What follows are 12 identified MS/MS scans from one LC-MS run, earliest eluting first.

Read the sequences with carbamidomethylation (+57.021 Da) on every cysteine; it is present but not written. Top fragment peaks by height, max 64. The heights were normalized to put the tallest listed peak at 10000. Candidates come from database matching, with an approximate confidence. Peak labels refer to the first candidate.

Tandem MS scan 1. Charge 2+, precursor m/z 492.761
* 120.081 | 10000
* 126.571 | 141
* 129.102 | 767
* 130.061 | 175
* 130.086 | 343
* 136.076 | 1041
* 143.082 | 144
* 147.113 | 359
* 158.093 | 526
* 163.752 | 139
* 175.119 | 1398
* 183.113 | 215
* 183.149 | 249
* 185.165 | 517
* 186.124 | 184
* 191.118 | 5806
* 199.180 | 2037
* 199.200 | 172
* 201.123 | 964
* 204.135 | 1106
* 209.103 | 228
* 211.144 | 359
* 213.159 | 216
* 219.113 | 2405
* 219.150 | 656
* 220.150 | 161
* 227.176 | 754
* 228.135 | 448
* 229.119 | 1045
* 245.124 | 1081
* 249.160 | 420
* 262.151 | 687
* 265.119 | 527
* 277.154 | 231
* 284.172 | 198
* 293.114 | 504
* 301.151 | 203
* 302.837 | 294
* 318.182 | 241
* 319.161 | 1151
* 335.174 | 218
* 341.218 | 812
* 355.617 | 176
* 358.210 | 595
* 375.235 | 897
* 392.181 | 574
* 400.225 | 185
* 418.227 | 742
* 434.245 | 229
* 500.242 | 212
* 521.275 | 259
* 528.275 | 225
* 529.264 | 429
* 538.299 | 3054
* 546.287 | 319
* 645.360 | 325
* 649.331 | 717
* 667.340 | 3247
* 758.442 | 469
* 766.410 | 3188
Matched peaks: y1 +R = 175.12, y2 +S = 262.15, y3 +L = 375.24, y4 +Y = 538.30, y5 +E = 667.34, y6 +V = 766.41, b2 +AF = 219.11, b3 +V = 318.18, y1-NH3 = 158.09, y2-NH3 = 245.12, y3-NH3 = 358.21, y4-NH3 = 521.28, y5-H2O = 649.33, a2 = 191.12, int. LS-H2O = 183.11, int. LS = 201.12, int. VE = 229.12, int. YL-CO = 249.16, int. EY-CO = 265.12, int. YL = 277.15, int. EY = 293.11, int. VEY = 392.18, Imm-F = 120.08, Imm-Y = 136.08
Sequences that fit:
1. AFVEYLSR (near certain, 99%)
PTMs: none
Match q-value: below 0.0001
Stretches of unproven order: A1-F2

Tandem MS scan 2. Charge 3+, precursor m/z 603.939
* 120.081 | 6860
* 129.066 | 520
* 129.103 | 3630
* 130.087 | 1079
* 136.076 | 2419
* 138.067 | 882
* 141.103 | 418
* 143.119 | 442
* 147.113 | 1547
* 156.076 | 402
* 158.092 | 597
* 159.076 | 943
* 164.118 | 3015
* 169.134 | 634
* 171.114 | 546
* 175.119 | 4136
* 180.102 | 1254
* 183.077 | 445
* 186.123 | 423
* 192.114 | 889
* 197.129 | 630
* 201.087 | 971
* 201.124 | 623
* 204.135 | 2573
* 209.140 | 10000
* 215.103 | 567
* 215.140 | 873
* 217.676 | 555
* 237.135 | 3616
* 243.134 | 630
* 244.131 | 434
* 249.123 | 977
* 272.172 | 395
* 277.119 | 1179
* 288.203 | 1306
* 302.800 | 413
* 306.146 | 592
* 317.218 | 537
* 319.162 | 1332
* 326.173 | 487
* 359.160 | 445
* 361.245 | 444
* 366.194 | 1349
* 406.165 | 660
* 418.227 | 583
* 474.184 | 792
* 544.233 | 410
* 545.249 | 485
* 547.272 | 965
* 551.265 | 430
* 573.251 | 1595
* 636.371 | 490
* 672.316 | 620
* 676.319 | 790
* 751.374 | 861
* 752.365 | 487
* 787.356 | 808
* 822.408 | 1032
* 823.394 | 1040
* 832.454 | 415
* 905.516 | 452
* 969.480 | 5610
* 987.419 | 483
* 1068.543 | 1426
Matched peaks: y1 +K = 147.11, y2 +G = 204.14, y3 +D = 319.16, y4 +V = 418.23, y5 +E = 547.27, y6 +E = 676.32, y7 +F = 823.39, b2 +KD = 244.13, b3 +D = 359.16, b4 +D = 474.18, b5 +V = 573.25, b6 +V = 672.32, b7 +D = 787.36, b9 +AE = 987.42, y1-H2O = 129.10, y1-NH3 = 130.09, y2-H2O = 186.12, int. EFE = 406.17, Imm-F = 120.08
Sequences that fit:
1. KDDDVVDAEFEEVDGK (near certain, 99%)
PTMs: none
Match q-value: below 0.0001
Stretches of unproven order: K1-D2, A8-E9

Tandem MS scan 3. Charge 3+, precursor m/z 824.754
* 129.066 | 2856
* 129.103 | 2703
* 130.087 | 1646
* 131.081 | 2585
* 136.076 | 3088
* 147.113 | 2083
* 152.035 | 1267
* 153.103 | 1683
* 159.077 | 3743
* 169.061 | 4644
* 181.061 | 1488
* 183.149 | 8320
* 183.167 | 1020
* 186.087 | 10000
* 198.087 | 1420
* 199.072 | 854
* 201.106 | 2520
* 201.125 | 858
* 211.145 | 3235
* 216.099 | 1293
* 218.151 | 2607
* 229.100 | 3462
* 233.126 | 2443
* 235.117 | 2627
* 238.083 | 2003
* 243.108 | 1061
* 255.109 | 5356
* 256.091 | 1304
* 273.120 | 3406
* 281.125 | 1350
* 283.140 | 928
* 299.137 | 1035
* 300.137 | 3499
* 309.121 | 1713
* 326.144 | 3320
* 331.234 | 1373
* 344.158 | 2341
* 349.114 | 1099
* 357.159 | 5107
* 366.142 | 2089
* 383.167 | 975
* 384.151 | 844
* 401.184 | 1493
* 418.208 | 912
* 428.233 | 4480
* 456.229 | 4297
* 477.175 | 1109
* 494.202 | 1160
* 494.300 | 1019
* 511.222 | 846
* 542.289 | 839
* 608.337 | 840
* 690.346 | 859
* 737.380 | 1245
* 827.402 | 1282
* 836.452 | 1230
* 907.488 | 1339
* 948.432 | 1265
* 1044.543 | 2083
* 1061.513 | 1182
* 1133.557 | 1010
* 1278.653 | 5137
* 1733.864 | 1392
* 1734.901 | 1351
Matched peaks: y1 +K = 147.11, y2 +A = 218.15, y3 +L = 331.23, y4 +Y = 494.30, y5 +N = 608.34, y6 +E = 737.38, y7 +V = 836.45, y8 +A = 907.49, y9 +H = 1044.54, y11 +PH = 1278.65, y16 = 1733.86, b2 +GQ = 186.09, b3 +S = 273.12, b4 +A = 344.16, b5 +G = 401.18, y1-H2O = 129.10, y1-NH3 = 130.09, y2-NH3 = 201.13, b2-NH3 = 169.06, b3-H2O = 255.11, b3-NH3 = 256.09, b4-H2O = 326.14, b5-H2O = 383.17, b5-NH3 = 384.15, b6-H2O = 511.22, int. AG = 129.07, int. SA-CO = 131.08, int. SA = 159.08, int. PI-CO = 183.15, int. QS-H2O = 198.09, int. PM-CO = 201.11, int. PI = 211.15, int. QS = 216.10, int. PM = 229.10, int. PH = 235.12, int. GQP = 283.14, int. PMA = 300.14, int. PMAG = 357.16, int. PMAGV = 456.23, Imm-Y = 136.08
Sequences that fit:
1. GQSAGQPIPMAGVPHHAVENYLAK (near certain, 99%)
PTMs: none
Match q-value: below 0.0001
Stretches of unproven order: G1-Q2, Q6-I8, P9-V13, P14-H15

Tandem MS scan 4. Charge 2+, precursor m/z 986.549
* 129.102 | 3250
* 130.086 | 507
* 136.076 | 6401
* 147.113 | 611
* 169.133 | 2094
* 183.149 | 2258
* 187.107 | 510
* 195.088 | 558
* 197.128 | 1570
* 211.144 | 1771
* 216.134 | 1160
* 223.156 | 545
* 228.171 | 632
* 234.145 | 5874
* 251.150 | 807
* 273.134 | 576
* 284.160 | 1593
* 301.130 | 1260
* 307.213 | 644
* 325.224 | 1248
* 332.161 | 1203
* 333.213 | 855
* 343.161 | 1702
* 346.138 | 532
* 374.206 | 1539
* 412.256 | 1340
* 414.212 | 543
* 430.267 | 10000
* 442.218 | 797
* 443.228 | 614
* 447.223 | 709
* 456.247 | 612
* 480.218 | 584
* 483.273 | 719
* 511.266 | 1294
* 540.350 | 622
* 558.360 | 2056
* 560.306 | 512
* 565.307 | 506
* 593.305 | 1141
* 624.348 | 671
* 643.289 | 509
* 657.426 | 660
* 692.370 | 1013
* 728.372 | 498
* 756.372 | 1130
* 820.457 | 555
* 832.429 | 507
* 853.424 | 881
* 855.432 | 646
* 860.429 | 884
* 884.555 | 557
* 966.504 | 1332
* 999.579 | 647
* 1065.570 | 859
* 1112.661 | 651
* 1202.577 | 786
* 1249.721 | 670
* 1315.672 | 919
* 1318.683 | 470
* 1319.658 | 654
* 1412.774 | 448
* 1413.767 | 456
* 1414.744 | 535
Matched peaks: y1 +K = 147.11, y2 +S = 234.15, y3 +V = 333.21, y4 +P = 430.27, y5 +K = 558.36, y6 +V = 657.43, y8 +NI = 884.56, y9 +D = 999.58, y10 +I = 1112.66, y11 +H = 1249.72, y12 +Y = 1412.77, b2 +VS = 187.11, b4 +YP = 447.22, b5 +I = 560.31, b7 +YH = 860.43, b10 +IDN = 1202.58, b11 +I = 1315.67, b12 +V = 1414.74, b14++ +KP = 820.46, y1-H2O = 129.10, y1-NH3 = 130.09, y2-H2O = 216.13, y4-H2O = 412.26, y5-H2O = 540.35, b3-H2O = 332.16, a7 = 832.43, int. PV-CO = 169.13, int. PI-CO = 183.15, int. PV = 197.13, int. PI = 211.14, int. HI-CO = 223.16, int. VK = 228.17, int. HI = 251.15, int. YH-CO = 273.13, int. PVS = 284.16, int. YH = 301.13, int. VKP = 325.22, int. IDN = 343.16, int. YPI = 374.21, int. IYH = 414.21, int. IDNI = 456.25, int. HIDN = 480.22, int. PIYH = 511.27, int. PIYHI = 624.35, Imm-Y = 136.08, y12 M+1 = 1413.77
Sequences that fit:
1. VSYPIYHIDNIVKPVSK (near certain, 99%)
PTMs: none
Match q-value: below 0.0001
Stretches of unproven order: V1-S2, Y3-P4

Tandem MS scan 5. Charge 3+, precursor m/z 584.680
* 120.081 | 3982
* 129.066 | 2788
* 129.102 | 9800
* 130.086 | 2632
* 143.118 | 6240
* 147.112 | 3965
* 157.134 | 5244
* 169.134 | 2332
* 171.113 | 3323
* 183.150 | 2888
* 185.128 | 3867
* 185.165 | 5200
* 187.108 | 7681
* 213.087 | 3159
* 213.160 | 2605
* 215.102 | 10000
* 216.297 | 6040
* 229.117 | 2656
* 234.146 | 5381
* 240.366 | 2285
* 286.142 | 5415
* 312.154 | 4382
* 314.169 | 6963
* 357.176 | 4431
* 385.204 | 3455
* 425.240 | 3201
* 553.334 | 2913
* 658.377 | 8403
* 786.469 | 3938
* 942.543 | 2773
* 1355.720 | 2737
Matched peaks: y1 +K = 147.11, y2 +S = 234.15, y6 = 658.38, y7 +K = 786.47, b2 +AG = 129.07, b4 +ID = 357.18, y1-H2O = 129.10, y1-NH3 = 130.09, int. GID = 286.14, int. PDV = 312.15, int. DVV = 314.17, int. PDVI = 425.24
Sequences that fit:
1. AGIDVVIAAGVKPDVISK (very likely, 90%)
PTMs: none
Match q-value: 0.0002
Stretches of unproven order: A1-G2, I3-D4, V5-V11, P13-I16

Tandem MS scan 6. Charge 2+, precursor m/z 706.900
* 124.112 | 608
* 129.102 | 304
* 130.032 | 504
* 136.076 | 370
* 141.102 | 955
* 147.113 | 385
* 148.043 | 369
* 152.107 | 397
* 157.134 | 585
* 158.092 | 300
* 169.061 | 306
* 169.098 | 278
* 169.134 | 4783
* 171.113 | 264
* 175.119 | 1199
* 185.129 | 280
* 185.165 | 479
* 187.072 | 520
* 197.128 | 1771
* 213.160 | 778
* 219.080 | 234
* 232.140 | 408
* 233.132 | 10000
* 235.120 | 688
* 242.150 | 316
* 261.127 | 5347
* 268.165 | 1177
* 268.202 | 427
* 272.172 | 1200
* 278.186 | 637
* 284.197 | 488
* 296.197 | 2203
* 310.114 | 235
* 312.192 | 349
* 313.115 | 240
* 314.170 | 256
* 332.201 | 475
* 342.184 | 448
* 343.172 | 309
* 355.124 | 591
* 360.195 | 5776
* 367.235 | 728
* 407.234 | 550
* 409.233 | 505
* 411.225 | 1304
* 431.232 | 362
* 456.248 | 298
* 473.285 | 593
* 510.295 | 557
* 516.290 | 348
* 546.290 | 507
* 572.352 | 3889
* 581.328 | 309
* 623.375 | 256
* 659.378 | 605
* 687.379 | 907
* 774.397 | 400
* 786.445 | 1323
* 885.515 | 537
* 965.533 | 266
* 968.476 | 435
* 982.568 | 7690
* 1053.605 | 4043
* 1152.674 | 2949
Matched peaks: y1 +R = 175.12, y2 +G = 232.14, y4 +LQ = 473.29, y5 +V = 572.35, y6 +D = 687.38, y7 +V = 786.45, y8 +V = 885.52, y9 +P = 982.57, y11 +VA = 1152.67, b2 +M[Oxidation]I = 261.13, b3 +V = 360.20, b4 +A = 431.23, b10 = 1053.61, y1-NH3 = 158.09, y3-NH3 = 343.17, y9-NH3 = 965.53, b2-CH4SO = 197.13, b3-CH4SO = 296.20, b3-H2O = 342.18, b4-CH4SO = 367.24, a2 = 233.13, a3 = 332.20, int. AP-CO = 141.10, int. AP = 169.10, int. VA = 171.11, int. IV-CO = 185.17, int. IV = 213.16, int. LQ = 242.15, int. VAP = 268.17, int. IVA = 284.20, int. VVD = 314.17, int. PVVD = 411.23, int. DVLQ = 456.25, int. PVVDV = 510.30, int. PVVDVL = 623.38
Sequences that fit:
1. M[Oxidation]IVAPVVDVLQGR (near certain, 99%)
PTMs: oxidation on M1
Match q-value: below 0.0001
Stretches of unproven order: M1-I2

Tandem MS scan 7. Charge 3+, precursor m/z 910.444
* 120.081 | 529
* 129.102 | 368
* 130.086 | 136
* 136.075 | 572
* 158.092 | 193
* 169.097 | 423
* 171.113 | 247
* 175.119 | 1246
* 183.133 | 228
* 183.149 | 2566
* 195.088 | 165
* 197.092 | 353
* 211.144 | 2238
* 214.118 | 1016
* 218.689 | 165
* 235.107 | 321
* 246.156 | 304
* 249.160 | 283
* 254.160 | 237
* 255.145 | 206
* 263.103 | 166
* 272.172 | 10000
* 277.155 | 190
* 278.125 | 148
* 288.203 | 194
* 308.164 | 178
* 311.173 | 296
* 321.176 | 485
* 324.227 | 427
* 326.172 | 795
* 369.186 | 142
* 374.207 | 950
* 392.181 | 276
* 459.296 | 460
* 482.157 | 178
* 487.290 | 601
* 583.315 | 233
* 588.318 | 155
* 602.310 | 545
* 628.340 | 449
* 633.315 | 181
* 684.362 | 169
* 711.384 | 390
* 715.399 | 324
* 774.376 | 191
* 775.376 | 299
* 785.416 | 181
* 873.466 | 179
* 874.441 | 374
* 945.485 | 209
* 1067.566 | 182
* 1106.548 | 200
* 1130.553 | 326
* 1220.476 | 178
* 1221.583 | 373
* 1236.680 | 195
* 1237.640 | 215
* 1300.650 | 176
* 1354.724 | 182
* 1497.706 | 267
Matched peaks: y3 +SSK = 321.18, y6 +GHL = 628.34, y7 +M[Oxidation] = 775.38, y8 +V = 874.44, y9 +A = 945.49, y11 +AN = 1130.55, y13 +GL = 1300.65, b2 +VN = 214.12, b3 +P = 311.17, y1-H2O = 129.10, y1-NH3 = 130.09, y5-H2O++ = 277.16, b2-NH3 = 197.09, Imm-F = 120.08
Sequences that fit:
1. VNPIDFENSEGNLGLANAVM[Oxidation]GHLSSK (very likely, 90%)
PTMs: oxidation on M20
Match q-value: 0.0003
Stretches of unproven order: V1-N2, I4-L13, G14-L15, A16-N17, G21-L23, S24-K26
Apparently also in the isolation window: LPIYLDYSATTPVDPR [z=2] - y1 = 175.12, b2 = 211.14, y2 = 272.17, b3 = 324.23, b4 = 487.29, y5 = 583.32, y6 = 684.36, b6 = 715.40, y7 = 785.42, y10 = 1106.55

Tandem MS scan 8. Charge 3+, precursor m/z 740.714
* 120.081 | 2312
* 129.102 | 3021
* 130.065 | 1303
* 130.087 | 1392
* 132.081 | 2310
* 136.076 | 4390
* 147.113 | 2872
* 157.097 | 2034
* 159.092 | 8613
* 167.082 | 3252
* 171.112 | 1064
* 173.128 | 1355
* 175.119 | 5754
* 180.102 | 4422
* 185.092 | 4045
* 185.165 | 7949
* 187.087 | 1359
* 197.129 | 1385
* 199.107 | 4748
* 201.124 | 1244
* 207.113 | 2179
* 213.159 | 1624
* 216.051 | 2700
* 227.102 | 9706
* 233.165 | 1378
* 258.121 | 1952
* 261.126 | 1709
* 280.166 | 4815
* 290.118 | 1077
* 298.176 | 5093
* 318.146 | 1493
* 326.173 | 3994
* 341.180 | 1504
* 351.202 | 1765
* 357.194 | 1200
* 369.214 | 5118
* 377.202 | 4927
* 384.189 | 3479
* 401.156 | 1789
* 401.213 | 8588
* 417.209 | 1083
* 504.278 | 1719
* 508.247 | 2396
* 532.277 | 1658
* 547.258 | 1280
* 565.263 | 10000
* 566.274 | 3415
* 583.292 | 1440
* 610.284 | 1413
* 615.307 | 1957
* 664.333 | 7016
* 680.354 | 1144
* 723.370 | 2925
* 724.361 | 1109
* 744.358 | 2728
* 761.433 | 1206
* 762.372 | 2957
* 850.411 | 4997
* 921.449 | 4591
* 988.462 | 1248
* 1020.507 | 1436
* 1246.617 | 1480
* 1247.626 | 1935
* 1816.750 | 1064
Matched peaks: y1 +K = 147.11, y3 +TE = 377.20, y4 +M = 508.25, y5 +G = 565.26, y6 +V = 664.33, y7 +W = 850.41, y8 +A = 921.45, y9 +V = 1020.51, y11 +PE = 1246.62, b2 +VI = 213.16, y1-H2O = 129.10, y1-NH3 = 130.09, y3-H2O++ = 180.10, y5-H2O = 547.26, y10-H2O++ = 566.27, a2 = 185.17, int. IPS-H2O = 280.17, int. GMT = 290.12, int. IPS = 298.18, int. PEV = 326.17, int. VAW = 357.19, int. PSIA = 369.21, int. PSIAY = 532.28, Imm-Y = 136.08, Imm-W = 159.09, y11 M+1 = 1247.63
Sequences that fit:
1. VIPSIAYTEPEVAWVGMTEK (near certain, 99%)
PTMs: none
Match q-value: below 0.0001
Stretches of unproven order: V1-I2, P3-E9, P10-E11, T18-E19

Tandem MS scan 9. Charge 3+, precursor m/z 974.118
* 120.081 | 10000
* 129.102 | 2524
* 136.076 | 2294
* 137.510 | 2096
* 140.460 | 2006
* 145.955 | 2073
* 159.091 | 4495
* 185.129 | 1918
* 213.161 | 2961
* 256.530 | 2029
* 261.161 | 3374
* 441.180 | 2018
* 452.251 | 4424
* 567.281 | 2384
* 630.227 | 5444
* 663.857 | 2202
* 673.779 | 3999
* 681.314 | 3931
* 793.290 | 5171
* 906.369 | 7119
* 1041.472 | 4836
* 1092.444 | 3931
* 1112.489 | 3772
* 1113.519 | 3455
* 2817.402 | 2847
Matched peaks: y4 = 452.25, y5 +D = 567.28, y6 +N = 681.31, y9 +SCI = 1041.47, y10 +A = 1112.49, b5 = 630.23, b6 +Y = 793.29, b7 +L = 906.37, b8 +W = 1092.44, y1-H2O = 129.10, b11-H2O++ = 673.78, int. LA = 185.13, int. FL = 261.16, Imm-F = 120.08, Imm-Y = 136.08, Imm-W = 159.09
Sequences that fit:
1. [Gln->pyro-Glu]-QDHEHYLWGNTAFLLASCINDSFAK (very likely, 90%)
PTMs: cyclisation to pyroglutamate on the N-terminus
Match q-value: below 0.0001
Stretches of unproven order: Q1-H5, G9-L15, S17-I19, S22-K25

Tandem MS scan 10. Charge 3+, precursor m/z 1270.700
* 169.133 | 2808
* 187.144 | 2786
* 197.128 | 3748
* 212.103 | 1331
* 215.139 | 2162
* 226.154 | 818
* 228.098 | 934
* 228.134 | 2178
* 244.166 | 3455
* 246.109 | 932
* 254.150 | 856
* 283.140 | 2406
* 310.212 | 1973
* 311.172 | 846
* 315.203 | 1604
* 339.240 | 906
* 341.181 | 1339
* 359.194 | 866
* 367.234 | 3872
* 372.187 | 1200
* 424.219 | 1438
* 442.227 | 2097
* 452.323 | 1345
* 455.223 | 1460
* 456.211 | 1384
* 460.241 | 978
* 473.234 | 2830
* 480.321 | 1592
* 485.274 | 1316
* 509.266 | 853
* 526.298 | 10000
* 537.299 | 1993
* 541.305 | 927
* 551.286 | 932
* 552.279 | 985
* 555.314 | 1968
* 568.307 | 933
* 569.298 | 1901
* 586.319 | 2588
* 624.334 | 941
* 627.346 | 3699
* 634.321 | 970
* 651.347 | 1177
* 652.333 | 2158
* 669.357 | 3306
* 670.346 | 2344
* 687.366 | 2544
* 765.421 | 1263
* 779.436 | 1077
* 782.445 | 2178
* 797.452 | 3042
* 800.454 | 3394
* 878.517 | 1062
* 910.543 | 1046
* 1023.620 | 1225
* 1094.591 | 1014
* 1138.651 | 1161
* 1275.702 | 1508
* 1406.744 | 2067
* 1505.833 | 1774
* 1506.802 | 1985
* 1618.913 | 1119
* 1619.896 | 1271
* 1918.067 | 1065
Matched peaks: y2 +PK = 244.17, y3 +A = 315.20, y5 +PN = 526.30, y6 +T = 627.35, y8 +GL = 797.45, y9 +L = 910.54, y10 +L = 1023.62, y11 +D = 1138.65, y12 +H = 1275.70, y13 +M = 1406.74, y14 +V = 1505.83, y15 +L = 1618.91, b2 +TI = 215.14, b5 +TGS = 460.24, b7 +LN = 687.37, b8 +I = 800.45, y2-H2O = 226.15, y5-NH3 = 509.27, y8-H2O = 779.44, b2-H2O = 197.13, b5-H2O = 442.23, b6-H2O = 555.31, b7-H2O = 669.36, b7-NH3 = 670.35, b8-H2O = 782.45, a2 = 187.14, int. PN = 212.10, int. TGS-H2O = 228.10, int. LN = 228.13, int. TGS = 246.11, int. PNA = 283.14, int. IPV = 310.21, int. ITGS = 359.19, int. PVIG = 367.23, int. GSLN = 372.19, int. PVIGI = 480.32
Sequences that fit:
1. TITGSLNIPVIGIGAGNVTDGQILVMHDLLGLTPNAPK (very likely, 90%)
PTMs: none
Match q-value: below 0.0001
Stretches of unproven order: T1-I2, T3-S5, L6-N7, P9-I23, G31-L32, P34-N35, P37-K38

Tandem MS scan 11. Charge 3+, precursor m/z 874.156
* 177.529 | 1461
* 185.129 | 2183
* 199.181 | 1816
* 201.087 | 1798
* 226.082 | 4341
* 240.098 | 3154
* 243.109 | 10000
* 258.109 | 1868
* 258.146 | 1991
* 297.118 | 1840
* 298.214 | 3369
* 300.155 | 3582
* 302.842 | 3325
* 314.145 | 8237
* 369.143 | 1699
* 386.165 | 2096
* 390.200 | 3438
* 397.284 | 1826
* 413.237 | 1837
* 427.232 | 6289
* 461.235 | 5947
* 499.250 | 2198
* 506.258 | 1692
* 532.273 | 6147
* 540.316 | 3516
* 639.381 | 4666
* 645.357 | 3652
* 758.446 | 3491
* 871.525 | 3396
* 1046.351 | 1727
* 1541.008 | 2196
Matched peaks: y3 +NEK = 390.20, y4 +A = 461.24, y5 +A = 532.27, y6 +L = 645.36, y7 +I = 758.45, y8 +I = 871.53, b2 +NQ = 243.11, b3 +A = 314.15, b4 +L = 427.23, b5 +L = 540.32, b6 +V = 639.38, y2-H2O = 258.15, b2-NH3 = 226.08, b3-NH3 = 297.12, int. AL = 185.13, int. EA = 201.09, int. EQ-H2O = 240.10, int. EQ = 258.11, int. ALL = 298.21, int. IAD = 300.16, int. EQQ = 386.17, int. ALLV = 397.28, int. IADL = 413.24, int. LEQQ = 499.25
Sequences that fit:
1. NQALLVIADLLEQQEAIILAANEK (very likely, 90%)
PTMs: none
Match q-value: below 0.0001
Stretches of unproven order: N1-Q2, I7-A16, N22-K24

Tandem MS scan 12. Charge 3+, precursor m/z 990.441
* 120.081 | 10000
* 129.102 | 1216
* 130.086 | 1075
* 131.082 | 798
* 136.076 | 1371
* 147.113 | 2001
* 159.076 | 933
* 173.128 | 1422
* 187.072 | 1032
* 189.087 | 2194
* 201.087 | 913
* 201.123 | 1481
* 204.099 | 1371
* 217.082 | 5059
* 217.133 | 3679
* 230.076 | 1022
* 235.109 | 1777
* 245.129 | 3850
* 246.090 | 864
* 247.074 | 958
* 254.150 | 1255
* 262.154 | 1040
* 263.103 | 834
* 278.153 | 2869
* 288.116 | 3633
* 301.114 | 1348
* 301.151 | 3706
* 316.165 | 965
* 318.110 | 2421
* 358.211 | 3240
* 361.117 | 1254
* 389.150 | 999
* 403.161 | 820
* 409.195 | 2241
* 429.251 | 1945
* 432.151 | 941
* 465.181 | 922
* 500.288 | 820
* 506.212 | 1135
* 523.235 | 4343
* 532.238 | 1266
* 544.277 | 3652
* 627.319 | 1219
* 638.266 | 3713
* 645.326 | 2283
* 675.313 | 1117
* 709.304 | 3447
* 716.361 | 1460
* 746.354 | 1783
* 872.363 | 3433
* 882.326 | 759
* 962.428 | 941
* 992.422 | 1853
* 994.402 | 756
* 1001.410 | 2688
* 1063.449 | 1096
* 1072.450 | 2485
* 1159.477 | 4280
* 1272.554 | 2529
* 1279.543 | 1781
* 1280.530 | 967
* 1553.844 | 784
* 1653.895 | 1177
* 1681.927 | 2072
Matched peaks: y1 +K = 147.11, y2 +M = 278.15, y3 +M = 409.20, y4 +N = 523.24, y5 +D = 638.27, y6 +A = 709.30, y7 +Y = 872.36, y8 +E = 1001.41, y9 +A = 1072.45, y10 +S = 1159.48, y11 +L = 1272.55, b2 +SE = 217.08, b3 +A = 288.12, b5 +PF = 532.24, b6 +L = 645.33, b7 +A = 716.36, b9 +DM = 962.43, b12 +AMD = 1279.54, y1-H2O = 129.10, y1-NH3 = 130.09, y4-NH3 = 506.21, b6-H2O = 627.32, a2 = 189.09, int. AS-CO = 131.08, int. AS = 159.08, int. SI-CO = 173.13, int. AD = 187.07, int. EA = 201.09, int. SI = 201.12, int. PF-CO = 217.13, int. DN = 230.08, int. YA = 235.11, int. PF = 245.13, int. NM = 246.09, int. DM = 247.07, int. DF = 263.10, int. ADN = 301.11, int. APF = 316.17, int. ADM = 318.11, int. PFL = 358.21, int. DNM = 361.12, int. ADMA = 389.15, int. APFL = 429.25, int. ADNM = 432.15, int. AMDF = 465.18, int. PFLAD = 544.28, int. PFLADM = 675.31, Imm-F = 120.08, Imm-Y = 136.08
Sequences that fit:
1. SEAPFLADMAMDFASILSAEYADNMMK (near certain, 99%)
PTMs: none
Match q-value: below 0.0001
Stretches of unproven order: S1-E2, P4-F5, D8-M9, A10-D12, F13-I16

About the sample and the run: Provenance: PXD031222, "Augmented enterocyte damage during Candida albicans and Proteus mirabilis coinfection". Species in the dataset: Candida albicans and Proteus mirabilis HI4320. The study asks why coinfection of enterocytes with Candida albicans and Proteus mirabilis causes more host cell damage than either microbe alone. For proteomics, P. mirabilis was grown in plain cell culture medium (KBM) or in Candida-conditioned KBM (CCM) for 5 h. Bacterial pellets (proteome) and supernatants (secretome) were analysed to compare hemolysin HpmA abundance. Conditions of this sample: strain: HI4320; medium: KBM cell culture medium; treatment: none (unconditioned medium); time: 5 h. The peptides result from digestion with trypsin. Data acquired on Q Exactive HF.